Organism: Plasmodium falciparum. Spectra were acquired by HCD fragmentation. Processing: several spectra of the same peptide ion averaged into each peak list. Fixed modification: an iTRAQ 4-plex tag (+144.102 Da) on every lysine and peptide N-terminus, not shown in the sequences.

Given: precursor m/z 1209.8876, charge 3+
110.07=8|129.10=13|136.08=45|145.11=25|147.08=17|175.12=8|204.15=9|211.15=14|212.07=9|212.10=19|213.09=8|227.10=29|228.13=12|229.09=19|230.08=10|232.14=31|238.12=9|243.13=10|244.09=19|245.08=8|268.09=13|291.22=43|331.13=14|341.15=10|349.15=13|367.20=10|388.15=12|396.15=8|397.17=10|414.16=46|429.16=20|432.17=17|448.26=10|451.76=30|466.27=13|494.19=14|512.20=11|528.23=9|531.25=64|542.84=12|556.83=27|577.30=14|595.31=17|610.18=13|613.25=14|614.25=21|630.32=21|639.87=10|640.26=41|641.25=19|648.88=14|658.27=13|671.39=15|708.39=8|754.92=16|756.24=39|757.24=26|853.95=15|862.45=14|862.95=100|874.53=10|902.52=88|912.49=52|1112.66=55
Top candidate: SPSDVKPLPSPDTDVPLS(ph)SVEIENPETS(ph)DQ (40%) or SPSDVKPLPSPDTDVPLSS(ph)VEIENPETS(ph)DQ (35%) or SPSDVKPLPSPDTDVPLS(ph)SVEIENPET(ph)SDQ (5%) or SPSDVKPLPSPDTDVPLSS(ph)VEIENPET(ph)SDQ (5%)
Identified fragments under the best match:
intact tag: 145.11
y(1): 147.08
a(1): 204.15
int PL: 211.15
int NP: 212.10
int PD: 213.09
int PE: 227.10
b(1): 232.14
int EI: 243.13
y(2)-H2O: 244.09
y(2)-NH3: 245.08
y(3)-H3PO4: 331.13
int ENP: 341.15
int PSPD: 397.17
int PDTD: 429.16
y(4)-H3PO4: 432.17
b(6)²⁺: 451.76
int PDTDV: 528.23
b(4): 531.25
b(8)²⁺: 556.83
int PETS(ph)D: 610.18
int PSPDTD: 613.25
b(5): 630.32
b(10)-H2O²⁺: 639.87
b(10)²⁺: 648.88
y(6)-H3PO4: 658.27
int PSDVK: 671.39
b(12)²⁺: 754.92
y(6): 756.24
y(6) M+1: 757.24
b(14)-H2O²⁺: 853.95
b(14)²⁺: 862.95
a(6): 874.53
b(6): 902.52
b(15)²⁺: 912.49
b(8): 1112.66